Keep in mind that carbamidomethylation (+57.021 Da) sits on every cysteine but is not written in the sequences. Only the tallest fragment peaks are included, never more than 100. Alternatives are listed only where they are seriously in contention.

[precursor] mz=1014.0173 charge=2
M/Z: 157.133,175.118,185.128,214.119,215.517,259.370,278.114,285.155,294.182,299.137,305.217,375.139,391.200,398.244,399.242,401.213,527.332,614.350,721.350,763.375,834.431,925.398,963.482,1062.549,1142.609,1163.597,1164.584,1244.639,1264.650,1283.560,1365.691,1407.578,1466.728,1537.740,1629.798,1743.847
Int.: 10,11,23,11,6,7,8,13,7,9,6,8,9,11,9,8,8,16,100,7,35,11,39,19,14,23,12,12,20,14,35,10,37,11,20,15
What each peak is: 294.182: y2 +FK; 721.350: y6; 834.431: y7 +L; 963.482: y8 +E; 1062.549: y9 +V; 1163.597: y10 +T; 1264.650: y11 +T; 1365.691: y12 +T; 1466.728: y13 +T; 1629.798: y14 +Y; 1743.847: y15 +N; 185.128: b2 +IA; 398.244: b4 +VN; 157.133: a2; 214.119: int VN; 278.114: int NY; 285.155: int AVN; 299.137: int PSN
Possible sequences:
- IAVNYTTTTVELPSNEFK (confidence 99%)
Modifications: none
Elemental formula: C91H143N21O31
Precursor error: -2.9 ppm
Explained intensity: 71%
Cleavages seen: 12 of 17
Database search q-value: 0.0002
Protein match: Ribonuclease Y (rny, O67622)
Location: 243-260
Organism: Aquifex aeolicus
Peptide ends: one end was not made by the enzyme
Stretches of unproven order: I1-A2, P13-E16, F17-K18

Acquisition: Sample source (organism): Aquifex aeolicus. The sample: strain: VF5; material: cells; medium: SME mineral medium with thiosulfate under H2/CO2; time: late exponential phase; extract: total protein extract (5% SDS), S-Trap digestion. For digestion, trypsin was used. The spectra come from Q Exactive, and fragmentation was by HCD.